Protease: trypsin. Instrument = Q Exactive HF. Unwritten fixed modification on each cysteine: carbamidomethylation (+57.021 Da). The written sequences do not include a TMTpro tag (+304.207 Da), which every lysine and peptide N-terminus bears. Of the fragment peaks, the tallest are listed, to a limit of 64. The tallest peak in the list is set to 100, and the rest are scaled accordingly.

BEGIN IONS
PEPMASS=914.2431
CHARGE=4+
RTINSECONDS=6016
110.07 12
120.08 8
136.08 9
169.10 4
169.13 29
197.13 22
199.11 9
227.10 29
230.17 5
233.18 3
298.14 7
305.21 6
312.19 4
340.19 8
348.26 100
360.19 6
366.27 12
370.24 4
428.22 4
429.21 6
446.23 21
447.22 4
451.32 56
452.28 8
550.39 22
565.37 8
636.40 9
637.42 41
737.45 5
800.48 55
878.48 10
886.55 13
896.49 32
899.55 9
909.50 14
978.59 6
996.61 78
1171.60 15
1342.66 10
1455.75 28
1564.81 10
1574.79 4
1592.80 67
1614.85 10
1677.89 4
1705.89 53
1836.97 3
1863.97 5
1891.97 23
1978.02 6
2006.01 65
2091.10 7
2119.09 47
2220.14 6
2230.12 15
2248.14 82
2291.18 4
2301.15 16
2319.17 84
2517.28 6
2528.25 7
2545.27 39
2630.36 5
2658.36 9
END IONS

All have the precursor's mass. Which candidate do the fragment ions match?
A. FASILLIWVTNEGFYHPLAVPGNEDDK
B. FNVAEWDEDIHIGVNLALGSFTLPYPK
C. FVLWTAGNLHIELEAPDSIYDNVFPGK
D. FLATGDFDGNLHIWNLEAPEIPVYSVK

D, sequence FLATGDFDGNLHIWNLEAPEIPVYSVK.

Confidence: confident, 99%
Ions assigned:
mz,ion
451.32,y1
550.39,y2
637.42,y3
800.48,y4
899.55,y5
996.61,y6
452.28,b1
565.37,b2
636.40,b3
737.45,b4
909.50,b6
1171.60,b8
1342.66,b10
1455.75,b11
1592.80,b12
1705.89,b13
1891.97,b14
2006.01,b15
2119.09,b16
2248.14,b17
2319.17,b18
2545.27,b20
2658.36,b21
978.59,y6-H2O
1574.79,b12-H2O
2230.12,b17-H2O
2301.15,b18-H2O
2528.25,b20-NH3
1564.81,a12
1677.89,a13
1863.97,a14
1978.02,a15
2091.10,a16
2220.14,a17
2291.18,a18
2517.28,a20
2630.36,a21
169.10,internal AP
169.13,internal PV-CO
197.13,internal PV
199.11,internal PE-CO
227.10,internal PE
298.14,internal EAP
340.19,internal PEI
360.19,internal PVY
447.22,internal PVYS
110.07,Imm-H
120.08,Imm-F
136.08,Imm-Y
305.21,cleaved tag